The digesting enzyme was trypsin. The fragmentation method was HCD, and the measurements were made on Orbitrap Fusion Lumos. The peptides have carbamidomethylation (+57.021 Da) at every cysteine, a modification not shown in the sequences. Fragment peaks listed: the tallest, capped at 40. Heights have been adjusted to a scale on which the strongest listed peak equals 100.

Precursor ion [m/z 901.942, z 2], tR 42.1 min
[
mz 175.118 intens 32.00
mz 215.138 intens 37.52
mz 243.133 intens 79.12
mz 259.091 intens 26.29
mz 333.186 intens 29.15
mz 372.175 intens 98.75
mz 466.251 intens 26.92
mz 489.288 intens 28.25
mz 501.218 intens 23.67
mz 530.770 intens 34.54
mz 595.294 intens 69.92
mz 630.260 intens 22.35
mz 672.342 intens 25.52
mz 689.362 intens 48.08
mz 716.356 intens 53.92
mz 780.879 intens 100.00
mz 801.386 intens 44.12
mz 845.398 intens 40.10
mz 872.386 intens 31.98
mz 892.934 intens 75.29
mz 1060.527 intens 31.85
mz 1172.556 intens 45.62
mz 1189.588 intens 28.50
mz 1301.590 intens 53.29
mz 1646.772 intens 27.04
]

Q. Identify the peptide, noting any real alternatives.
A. IEELEEEIEAERASR
Estimated probability: 99%
Other possibilities: nothing close

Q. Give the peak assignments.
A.
175.118: y1
215.138: a2
243.133: b2
259.091: int(EE)
333.186: y3
372.175: b3
466.251: y8^2+
489.288: y4
501.218: int(EELE)
530.770: y9^2+
595.294: y10^2+
672.342: y6-17
689.362: y6
716.356: y12^2+
780.879: y13^2+
801.386: y7-17
845.398: y14^2+
872.386: b7
892.934: prec-18^2+
1060.527: y9
1172.556: y10-17
1189.588: y10
1301.590: y11-17

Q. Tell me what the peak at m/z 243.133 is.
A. The ion at m/z 243.133 is b2, corresponding to the first 2 residues (IE), charge 1+.